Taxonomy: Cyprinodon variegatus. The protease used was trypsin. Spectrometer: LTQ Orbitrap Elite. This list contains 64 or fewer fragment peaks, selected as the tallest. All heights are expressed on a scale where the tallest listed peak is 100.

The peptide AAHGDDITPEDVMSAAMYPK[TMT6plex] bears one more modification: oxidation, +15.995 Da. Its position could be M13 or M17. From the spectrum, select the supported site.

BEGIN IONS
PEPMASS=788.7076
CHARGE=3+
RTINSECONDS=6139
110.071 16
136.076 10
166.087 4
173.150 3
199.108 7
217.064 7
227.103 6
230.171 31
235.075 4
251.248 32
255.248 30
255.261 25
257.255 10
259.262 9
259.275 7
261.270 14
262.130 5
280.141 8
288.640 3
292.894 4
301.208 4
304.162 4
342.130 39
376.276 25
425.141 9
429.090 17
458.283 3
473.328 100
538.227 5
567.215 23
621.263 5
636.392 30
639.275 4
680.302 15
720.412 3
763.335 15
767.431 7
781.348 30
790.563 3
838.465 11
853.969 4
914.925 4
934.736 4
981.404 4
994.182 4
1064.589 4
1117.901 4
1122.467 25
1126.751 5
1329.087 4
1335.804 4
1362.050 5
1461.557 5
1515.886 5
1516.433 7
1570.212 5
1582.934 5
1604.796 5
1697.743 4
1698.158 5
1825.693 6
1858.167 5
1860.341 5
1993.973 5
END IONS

Assigned site M13: AAHGDDITPEDVM[Oxidation]SAAMYPK[TMT6plex]. On the basis of y4 at 767.431 and y5 at 838.465, the site that fits is M13, not M17.

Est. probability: 98%
Identified fragments: 110.07 (H immonium); 136.08 (Y immonium); 199.11 (internal-TP); 217.06 (internal-M[Oxidation]S-H2O); 227.10 (internal-PE); 230.17 (cleaved tag); 235.08 (internal-M[Oxidation]S); 262.13 (b3-H2O); 280.14 (b3); 342.13 (internal-PED); 376.28 (y1); 425.14 (internal-HGDD); 473.33 (y2); 567.22 (b6); 636.39 (y3); 680.30 (b7); 763.34 (b8-H2O); 767.43 (y4); 781.35 (b8); 838.47 (y5); 1122.47 (b11)